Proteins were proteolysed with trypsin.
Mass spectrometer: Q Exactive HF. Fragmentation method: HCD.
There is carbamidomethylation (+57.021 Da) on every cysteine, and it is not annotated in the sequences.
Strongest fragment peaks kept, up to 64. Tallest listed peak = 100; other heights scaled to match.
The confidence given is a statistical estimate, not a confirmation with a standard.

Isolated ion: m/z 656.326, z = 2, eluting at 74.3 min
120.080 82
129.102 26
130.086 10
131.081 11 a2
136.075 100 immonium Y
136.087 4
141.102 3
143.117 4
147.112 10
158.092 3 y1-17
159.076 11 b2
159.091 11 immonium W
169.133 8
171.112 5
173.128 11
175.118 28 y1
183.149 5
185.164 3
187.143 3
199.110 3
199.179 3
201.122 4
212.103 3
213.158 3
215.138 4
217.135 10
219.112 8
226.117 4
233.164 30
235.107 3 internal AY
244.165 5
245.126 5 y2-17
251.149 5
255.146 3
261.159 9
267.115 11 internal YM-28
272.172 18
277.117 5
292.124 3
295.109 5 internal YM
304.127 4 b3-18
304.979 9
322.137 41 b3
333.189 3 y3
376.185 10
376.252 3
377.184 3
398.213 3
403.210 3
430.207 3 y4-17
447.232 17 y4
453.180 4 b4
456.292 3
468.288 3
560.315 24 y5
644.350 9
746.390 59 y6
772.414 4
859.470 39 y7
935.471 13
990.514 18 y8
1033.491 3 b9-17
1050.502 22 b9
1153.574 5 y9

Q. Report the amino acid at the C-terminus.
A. It is arginine (R).

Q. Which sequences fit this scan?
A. SAYMLWLNASR
ID confidence: 0.99
Also possible: none close